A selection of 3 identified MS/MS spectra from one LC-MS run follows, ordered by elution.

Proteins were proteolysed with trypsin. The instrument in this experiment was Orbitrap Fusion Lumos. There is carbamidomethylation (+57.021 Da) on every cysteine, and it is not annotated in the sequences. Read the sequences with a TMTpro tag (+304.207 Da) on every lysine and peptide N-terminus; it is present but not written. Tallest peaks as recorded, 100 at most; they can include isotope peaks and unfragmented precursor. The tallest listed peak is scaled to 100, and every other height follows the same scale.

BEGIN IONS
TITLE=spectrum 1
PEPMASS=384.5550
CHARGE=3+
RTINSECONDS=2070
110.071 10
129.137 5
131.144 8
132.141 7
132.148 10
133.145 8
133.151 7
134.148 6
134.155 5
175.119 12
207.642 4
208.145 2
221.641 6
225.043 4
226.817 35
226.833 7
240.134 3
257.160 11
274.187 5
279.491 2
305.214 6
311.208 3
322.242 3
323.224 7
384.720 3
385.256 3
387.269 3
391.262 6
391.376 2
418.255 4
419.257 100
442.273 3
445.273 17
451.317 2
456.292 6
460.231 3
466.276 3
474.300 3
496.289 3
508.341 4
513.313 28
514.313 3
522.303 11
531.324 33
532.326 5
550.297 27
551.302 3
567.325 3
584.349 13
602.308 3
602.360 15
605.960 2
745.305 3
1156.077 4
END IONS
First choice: NMAGSLVR
Reliability: 0.99
Theoretical neutral mass: 1150.6453 Da | Residues the ladder does not order: none
Annotated peaks:
129.137	tag reporter
131.144	tag reporter
132.141	tag reporter
132.148	tag reporter
133.145	tag reporter
133.151	tag reporter
134.148	tag reporter
134.155	tag reporter
175.119	y(1)
257.160	y(2)-NH3
274.187	y(2)
305.214	intact tag
387.269	y(3)
391.262	a(1)
419.257	b(1)
456.292	y(4)-H2O
474.300	y(4)
513.313	y(5)-H2O
514.313	y(5)-H2O isotope
522.303	a(2)
531.324	y(5)
532.326	y(5) isotope
550.297	b(2)
551.302	b(2) isotope
584.349	y(6)-H2O
602.360	y(6)

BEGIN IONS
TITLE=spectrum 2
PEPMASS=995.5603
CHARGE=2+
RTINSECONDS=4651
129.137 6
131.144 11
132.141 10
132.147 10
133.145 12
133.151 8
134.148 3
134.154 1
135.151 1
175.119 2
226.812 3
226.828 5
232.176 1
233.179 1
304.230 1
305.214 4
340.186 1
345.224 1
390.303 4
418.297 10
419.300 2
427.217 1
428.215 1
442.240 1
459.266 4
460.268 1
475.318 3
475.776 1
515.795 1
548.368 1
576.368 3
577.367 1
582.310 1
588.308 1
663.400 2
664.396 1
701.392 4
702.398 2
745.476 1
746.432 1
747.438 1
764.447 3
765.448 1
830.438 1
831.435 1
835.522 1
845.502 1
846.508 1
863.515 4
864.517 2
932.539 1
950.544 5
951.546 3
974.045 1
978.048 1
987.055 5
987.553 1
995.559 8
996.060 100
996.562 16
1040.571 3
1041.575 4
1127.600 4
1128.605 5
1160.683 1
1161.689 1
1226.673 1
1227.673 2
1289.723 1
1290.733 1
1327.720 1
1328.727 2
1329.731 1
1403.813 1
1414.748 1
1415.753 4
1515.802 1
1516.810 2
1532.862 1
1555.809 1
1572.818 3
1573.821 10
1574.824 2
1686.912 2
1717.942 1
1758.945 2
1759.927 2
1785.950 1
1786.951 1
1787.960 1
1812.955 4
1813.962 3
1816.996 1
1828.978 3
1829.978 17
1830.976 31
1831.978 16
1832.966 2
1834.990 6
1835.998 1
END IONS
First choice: LGTSTVSPIELENAVR
Reliability: 0.99
Theoretical neutral mass: 1989.1067 Da | Residues the ladder does not order: P8-I9, A14-V15
Annotated peaks:
129.137	tag reporter
131.144	tag reporter
132.141	tag reporter
132.147	tag reporter
133.145	tag reporter
133.151	tag reporter
134.148	tag reporter
134.154	tag reporter
135.151	tag reporter
175.119	y(1)
305.214	intact tag
340.186	int PIE
345.224	y(3)
390.303	a(1)
418.297	b(1)
419.300	b(1) isotope
427.217	int SPIE
428.215	int LENA
442.240	y(4)-NH3
459.266	y(4)
460.268	y(4) isotope
475.318	b(2)
548.368	a(3)
576.368	b(3)
577.367	b(3) isotope
582.310	int PIELE
588.308	y(5)
663.400	b(4)
701.392	y(6)
702.398	y(6) isotope
746.432	b(5)-H2O
747.438	b(5)-H2O isotope
764.447	b(5)
765.448	b(5) isotope
830.438	y(7)
835.522	a(6)
845.502	b(6)-H2O
846.508	b(6)-H2O isotope
863.515	b(6)
864.517	b(6) isotope
932.539	b(7)-H2O
950.544	b(7)
951.546	b(7) isotope
995.559	prec++
1040.571	y(9)
1127.600	y(10)
1128.605	y(10) isotope
1160.683	b(9)
1161.689	b(9) isotope
1226.673	y(11)
1289.723	b(10)
1327.720	y(12)
1414.748	y(13)
1515.802	y(14)
1572.818	y(15)

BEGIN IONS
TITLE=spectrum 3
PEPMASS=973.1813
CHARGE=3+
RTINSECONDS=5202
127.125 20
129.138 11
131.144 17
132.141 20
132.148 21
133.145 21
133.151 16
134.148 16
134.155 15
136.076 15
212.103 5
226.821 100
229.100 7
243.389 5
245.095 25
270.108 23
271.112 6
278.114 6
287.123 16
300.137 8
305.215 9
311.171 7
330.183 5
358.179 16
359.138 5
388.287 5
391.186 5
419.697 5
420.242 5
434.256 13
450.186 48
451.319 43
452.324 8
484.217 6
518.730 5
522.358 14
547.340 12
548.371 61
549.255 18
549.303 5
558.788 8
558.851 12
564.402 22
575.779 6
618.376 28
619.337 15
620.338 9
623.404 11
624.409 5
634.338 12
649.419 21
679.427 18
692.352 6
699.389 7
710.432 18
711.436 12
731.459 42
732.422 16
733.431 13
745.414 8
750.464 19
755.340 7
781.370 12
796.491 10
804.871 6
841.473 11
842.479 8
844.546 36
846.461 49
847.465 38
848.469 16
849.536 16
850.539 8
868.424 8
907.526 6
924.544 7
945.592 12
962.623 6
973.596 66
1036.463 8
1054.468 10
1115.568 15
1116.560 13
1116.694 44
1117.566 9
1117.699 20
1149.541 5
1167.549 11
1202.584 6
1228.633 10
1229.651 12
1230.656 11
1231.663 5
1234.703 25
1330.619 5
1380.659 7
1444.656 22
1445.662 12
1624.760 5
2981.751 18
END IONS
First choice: DDVM[+15.9949]GESLYNPM[+15.9949]LPGIVADLK
Reliability: 0.99
Theoretical neutral mass: 2916.5110 Da | Residues the ladder does not order: D2-V3, G5-S7, P11-L13, P14-G15
Annotated peaks:
127.125	tag reporter
129.138	tag reporter
131.144	tag reporter
132.141	tag reporter
132.148	tag reporter
133.145	tag reporter
133.151	tag reporter
134.148	tag reporter
134.155	tag reporter
136.076	imm Y
305.215	intact tag
358.179	int PM[+15.9949]L
359.138	int NPM[+15.9949]
420.242	b(1)
451.319	y(1)
452.324	y(1) isotope
558.851	y(8)++
564.402	y(2)
634.338	b(3)
679.427	y(3)
750.464	y(4)
781.370	b(4)
849.536	y(5)
850.539	y(5) isotope
945.592	y(6)-NH3
962.623	y(6)
1036.463	b(7)-H2O
1054.468	b(7)
1116.694	y(8)
1117.699	y(8) isotope
1149.541	b(8)-H2O
1167.549	b(8)
1330.619	b(9)
1380.659	b(10)-CH4SO
1444.656	b(10)
1445.662	b(10) isotope